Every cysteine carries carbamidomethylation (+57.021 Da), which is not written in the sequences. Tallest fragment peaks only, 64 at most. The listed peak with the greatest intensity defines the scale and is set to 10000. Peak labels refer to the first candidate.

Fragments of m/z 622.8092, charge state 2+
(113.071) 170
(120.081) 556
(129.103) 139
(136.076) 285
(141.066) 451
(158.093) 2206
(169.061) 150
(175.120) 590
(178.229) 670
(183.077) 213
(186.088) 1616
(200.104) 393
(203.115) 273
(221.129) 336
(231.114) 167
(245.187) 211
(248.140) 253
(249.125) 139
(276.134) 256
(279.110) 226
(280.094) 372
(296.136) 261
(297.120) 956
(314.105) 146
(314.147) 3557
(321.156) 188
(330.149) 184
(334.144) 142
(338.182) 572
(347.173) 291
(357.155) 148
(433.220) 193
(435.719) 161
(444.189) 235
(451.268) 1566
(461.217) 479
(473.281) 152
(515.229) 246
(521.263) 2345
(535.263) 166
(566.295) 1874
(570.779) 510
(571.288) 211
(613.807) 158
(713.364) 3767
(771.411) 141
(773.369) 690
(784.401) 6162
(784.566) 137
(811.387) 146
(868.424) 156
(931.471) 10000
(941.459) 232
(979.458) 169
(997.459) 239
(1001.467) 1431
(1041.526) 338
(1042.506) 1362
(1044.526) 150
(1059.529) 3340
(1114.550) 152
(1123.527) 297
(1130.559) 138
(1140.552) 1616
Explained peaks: 175.120 -> y1 +R, 338.182 -> y2 +Y, 451.268 -> y3 +L, 566.295 -> y4 +D, 713.364 -> y5 +F, 784.401 -> y6 +A, 931.471 -> y7 +F, 1059.529 -> y8 +Q, 1130.559 -> y9 +A, 186.088 -> b2 +NA, 314.147 -> b3 +Q, 461.217 -> b4 +F, 321.156 -> y2-NH3, 1041.526 -> y8-H2O, 1042.506 -> y8-NH3, 521.263 -> y8-H2O²⁺, 169.061 -> b2-NH3, 296.136 -> b3-H2O, 297.120 -> b3-NH3, 444.189 -> b4-NH3, 515.229 -> b5-NH3, 158.093 -> a2, 433.220 -> a4, 613.807 -> prec-H2O²⁺, 200.104 -> internal AQ, 248.140 -> internal QF-CO, 276.134 -> internal QF, 347.173 -> internal AQF, 120.081 -> immonium F, 136.076 -> immonium Y
Call: NAQFAFDLYR (prob. 0.99)
Modifications: none
Formula: C58H81N15O16
Precursor mass error: +4.2 ppm
Share of listed intensity explained: 80%
Cleavages seen: 9 of 9
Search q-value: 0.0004
Neutral mass: 1243.604 Da
Specificity: one end was not made by the enzyme
Residues the ladder does not order: none

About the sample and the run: The sample was digested using trypsin. Instrument: Orbitrap Fusion Lumos, HCD.